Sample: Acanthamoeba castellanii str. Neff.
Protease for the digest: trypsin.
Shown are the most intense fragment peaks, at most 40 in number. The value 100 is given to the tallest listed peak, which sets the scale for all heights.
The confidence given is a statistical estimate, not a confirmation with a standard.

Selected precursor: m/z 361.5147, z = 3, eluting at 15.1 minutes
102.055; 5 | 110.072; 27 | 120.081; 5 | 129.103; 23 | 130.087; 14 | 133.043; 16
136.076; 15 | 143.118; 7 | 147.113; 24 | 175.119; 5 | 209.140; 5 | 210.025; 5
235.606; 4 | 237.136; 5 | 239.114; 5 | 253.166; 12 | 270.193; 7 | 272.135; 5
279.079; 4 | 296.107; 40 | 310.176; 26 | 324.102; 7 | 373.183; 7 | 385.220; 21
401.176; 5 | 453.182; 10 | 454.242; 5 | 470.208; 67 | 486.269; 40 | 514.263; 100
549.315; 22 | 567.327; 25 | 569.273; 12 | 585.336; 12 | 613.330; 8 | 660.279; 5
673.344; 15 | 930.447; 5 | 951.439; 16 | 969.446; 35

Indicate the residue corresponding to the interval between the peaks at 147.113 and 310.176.
The gap amounts to 163.063; the matching residue is tyrosine (Y) at residue mass 163.063.

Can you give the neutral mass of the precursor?
1081.522 Da, i.e. (m/z − 1.00728) × 3.

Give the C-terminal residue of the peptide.
K, lysine.

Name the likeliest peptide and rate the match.
IRDEVC[Carbamidomethyl]YK - confident, 99%

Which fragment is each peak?
102.055,Imm-E
129.103,y1-H2O
130.087,y1-NH3
133.043,Imm-C(cam)
136.076,Imm-Y
147.113,y1
235.606,y3++
253.166,b2-NH3
270.193,b2
272.135,int(RD)
296.107,int(C[Carbamidomethyl]Y-CO)
310.176,y2
324.102,int(C[Carbamidomethyl]Y)
385.220,b3
401.176,int(RDE)
453.182,y3-NH3
470.208,y3
486.269,a4
514.263,b4
569.273,y4
585.336,a5
613.330,b5
951.439,y7-H2O
969.446,y7

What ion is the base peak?
m/z 514.263 is assigned as b4, that is, the first 4 residues (IRDE), charge 1+.